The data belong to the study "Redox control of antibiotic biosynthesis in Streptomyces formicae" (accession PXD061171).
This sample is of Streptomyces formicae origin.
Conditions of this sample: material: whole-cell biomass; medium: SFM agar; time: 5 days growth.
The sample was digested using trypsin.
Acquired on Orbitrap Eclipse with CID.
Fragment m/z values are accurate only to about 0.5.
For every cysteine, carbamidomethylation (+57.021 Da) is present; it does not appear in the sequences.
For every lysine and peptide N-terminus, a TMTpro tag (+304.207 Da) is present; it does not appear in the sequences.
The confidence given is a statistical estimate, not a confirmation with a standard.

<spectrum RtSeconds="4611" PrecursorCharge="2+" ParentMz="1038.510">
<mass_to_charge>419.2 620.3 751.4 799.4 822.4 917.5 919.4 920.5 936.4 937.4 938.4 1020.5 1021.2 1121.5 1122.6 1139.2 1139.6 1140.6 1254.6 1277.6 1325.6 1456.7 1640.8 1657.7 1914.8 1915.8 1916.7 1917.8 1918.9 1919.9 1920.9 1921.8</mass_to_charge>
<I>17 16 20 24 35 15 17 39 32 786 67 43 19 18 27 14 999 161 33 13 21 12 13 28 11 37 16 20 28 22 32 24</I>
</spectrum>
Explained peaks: 620.3: b4, 751.4: b5, 799.4: y6, 822.4: b6, 919.4: b7-H2O, 920.5: b7-NH3, 937.4: b7, 938.4: b7 13C, 1122.6: y10-NH3, 1139.6: y10, 1140.6: y10 13C, 1254.6: y11, 1277.6: b11, 1325.6: y12, 1456.7: y13, 1657.7: y16
Possible identities:
#1 NGGSMADPGSVSYLFNR (prob. 0.90)
Mods: only the fixed ones
Molecular formula: C83[13C]7H139N23[15N]2O29S
Theoretical neutral mass: 2075.0067 Da
Cleavages seen: 6 of 16
Precursor neutral mass: 2075.005 Da